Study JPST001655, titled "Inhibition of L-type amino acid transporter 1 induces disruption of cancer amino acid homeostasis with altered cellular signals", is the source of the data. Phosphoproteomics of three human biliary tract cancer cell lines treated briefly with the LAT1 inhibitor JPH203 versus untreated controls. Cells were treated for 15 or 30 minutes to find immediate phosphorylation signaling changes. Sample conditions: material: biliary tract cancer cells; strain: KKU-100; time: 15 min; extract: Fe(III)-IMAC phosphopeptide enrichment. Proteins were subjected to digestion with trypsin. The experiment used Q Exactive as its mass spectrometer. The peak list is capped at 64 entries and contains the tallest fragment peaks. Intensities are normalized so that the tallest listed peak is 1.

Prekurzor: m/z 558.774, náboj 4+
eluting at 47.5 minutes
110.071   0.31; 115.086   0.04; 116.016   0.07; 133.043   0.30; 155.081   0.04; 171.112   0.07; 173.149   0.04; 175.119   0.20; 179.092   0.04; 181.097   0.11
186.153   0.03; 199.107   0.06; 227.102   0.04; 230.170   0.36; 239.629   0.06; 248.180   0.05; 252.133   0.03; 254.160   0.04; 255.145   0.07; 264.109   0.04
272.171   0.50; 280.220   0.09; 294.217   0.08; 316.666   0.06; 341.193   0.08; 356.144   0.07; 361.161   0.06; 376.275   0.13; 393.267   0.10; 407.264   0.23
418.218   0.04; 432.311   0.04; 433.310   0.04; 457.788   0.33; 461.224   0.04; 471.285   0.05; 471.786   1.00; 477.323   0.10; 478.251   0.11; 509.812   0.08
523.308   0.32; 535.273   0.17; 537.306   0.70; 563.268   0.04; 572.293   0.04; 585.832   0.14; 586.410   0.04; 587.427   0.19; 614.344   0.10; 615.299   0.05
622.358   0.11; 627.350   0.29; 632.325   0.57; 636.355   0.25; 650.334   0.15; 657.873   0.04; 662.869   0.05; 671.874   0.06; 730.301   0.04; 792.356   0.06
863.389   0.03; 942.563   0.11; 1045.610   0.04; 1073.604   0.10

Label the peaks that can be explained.
175.119 → y1 +R
272.171 → y2 +P
730.301 → y6
587.427 → b1 +[TMT6plex]-K[TMT6plex]
294.217 → b1++
407.264 → b3++ +PE
942.563 → b4 +E
471.786 → b4++
1073.604 → b5 +M
537.306 → b5++
585.832 → b6++ +P
636.355 → b7++ +T
671.874 → b8++ +A
254.160 → y2-H2O
255.145 → y2-NH3
341.193 → y3-H3PO4
478.251 → y4-H3PO4
239.629 → y4-H3PO4++
535.273 → y5-H3PO4
632.325 → y6-H3PO4
316.666 → y6-H3PO4++
792.356 → y7-H3PO4
863.389 → y8-H3PO4
627.350 → b7-H2O++
662.869 → b8-H2O++
1045.610 → a5
155.081 → int PG
171.112 → int PT-CO
181.097 → int PT-H2O
199.107 → int PT
227.102 → int PE
356.144 → int PEE
110.071 → Imm-H
133.043 → Imm-C(cam)
230.170 → cleaved tag

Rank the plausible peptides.
[TMT6plex]-K[TMT6plex]PEEMPTAC[Carbamidomethyl]PGHS[Phospho]PR
Conf.: high
Next best: none close

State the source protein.
SWI/SNF-related matrix-associated actin-dependent regulator of chromatin subfamily A-like protein 1 (SMARCAL1, Q9NZC9), residues 100 to 114.

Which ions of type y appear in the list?
y1, y2 and y6.

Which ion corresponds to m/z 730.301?
The peak at m/z 730.301 belongs to y6, i.e. the last 6 residues (PGHSPR), charge 1+.

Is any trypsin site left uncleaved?
Missed cleavages: none.